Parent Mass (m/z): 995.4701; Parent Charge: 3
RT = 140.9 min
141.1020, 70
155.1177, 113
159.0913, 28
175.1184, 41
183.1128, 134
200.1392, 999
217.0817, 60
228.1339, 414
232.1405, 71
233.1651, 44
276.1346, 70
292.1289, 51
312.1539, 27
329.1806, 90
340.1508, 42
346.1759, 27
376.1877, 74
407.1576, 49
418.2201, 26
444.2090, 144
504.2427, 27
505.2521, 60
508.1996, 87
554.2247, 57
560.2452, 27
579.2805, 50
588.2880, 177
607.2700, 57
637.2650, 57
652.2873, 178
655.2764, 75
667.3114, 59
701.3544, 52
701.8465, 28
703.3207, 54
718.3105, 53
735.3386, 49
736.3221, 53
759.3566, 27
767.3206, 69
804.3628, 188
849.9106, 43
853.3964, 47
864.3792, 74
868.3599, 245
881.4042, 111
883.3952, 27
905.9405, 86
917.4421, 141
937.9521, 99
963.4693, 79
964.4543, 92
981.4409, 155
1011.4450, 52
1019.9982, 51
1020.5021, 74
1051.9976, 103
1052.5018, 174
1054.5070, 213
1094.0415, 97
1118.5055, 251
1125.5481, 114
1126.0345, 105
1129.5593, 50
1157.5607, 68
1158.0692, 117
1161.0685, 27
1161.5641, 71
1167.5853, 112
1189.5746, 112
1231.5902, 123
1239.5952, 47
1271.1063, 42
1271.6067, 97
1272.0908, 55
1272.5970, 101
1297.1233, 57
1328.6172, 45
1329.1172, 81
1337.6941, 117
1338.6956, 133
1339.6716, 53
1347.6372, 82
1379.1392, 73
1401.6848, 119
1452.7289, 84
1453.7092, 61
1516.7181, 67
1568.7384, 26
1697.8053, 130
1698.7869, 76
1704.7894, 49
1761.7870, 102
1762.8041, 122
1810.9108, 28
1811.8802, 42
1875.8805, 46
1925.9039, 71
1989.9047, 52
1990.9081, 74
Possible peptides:
#1 NITDYGAFIDLGGMDGLLHITDM(ox)SWGR: 99%
Mods: oxidation on M23 | Backbone bonds with an ion: 23 of 26 | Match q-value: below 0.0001 | Order not shown by the fragments: N1-I2, G13-M14, G16-L17
Annotation: {"175.1184": "y1", "232.1405": "y2", "418.2201": "y3", "505.2521": "y4", "652.2873": "y5", "767.3206": "y6", "868.3599": "y7", "981.4409": "y8", "1118.5055": "y9", "1231.5902": "y10", "1401.6848": "y12", "701.3544": "y12²⁺", "1516.7181": "y13", "1704.7894": "y15", "1761.7870": "y16", "881.4042": "y16²⁺", "937.9521": "y17²⁺", "1989.9047": "y18", "1051.9976": "y19²⁺", "1125.5481": "y20²⁺", "1161.0685": "y21²⁺", "1189.5746": "y22²⁺", "1271.1063": "y23²⁺", "1328.6172": "y24²⁺", "1379.1392": "y25²⁺", "228.1339": "b2", "329.1806": "b3", "444.2090": "b4", "607.2700": "b5", "735.3386": "b7", "588.2880": "y5-CH4SO", "703.3207": "y6-CH4SO", "804.3628": "y7-CH4SO", "917.4421": "y8-CH4SO", "1054.5070": "y9-CH4SO", "1167.5853": "y10-CH4SO", "1337.6941": "y12-CH4SO", "1452.7289": "y13-CH4SO", "1697.8053": "y16-CH4SO", "1019.9982": "y19-CH4SO²⁺", "1157.5607": "y22-CH4SO²⁺", "312.1539": "b3-NH3", "718.3105": "b7-NH3", "864.3792": "b8-H2O", "1158.0692": "b22-H2O²⁺", "200.1392": "a2", "579.2805": "a5", "217.0817": "internal TD", "276.1346": "internal GAF", "292.1289": "internal YGA", "376.1877": "internal FID", "407.1576": "internal DYGA", "159.0913": "W immonium", "1020.5021": "y19-CH4SO²⁺ iso1", "1052.5018": "y19²⁺ iso1", "1161.5641": "y21²⁺ iso1", "1271.6067": "y23²⁺ iso1", "1329.1172": "y24²⁺ iso1", "1338.6956": "y12-CH4SO iso1", "1762.8041": "y16 iso1", "1990.9081": "y18 iso1"}

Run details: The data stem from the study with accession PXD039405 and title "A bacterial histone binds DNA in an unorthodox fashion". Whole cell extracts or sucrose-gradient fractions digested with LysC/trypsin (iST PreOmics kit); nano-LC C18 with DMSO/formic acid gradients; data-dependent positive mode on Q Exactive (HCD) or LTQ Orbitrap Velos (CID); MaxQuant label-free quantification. Experimental condition: organism: Bdellovibrio bacteriovorus; material: cells; extract: whole cell extract; method: Q Exactive, HCD, 120 min gradient. Digestion was done with trypsin. The method of fragmentation was HCD.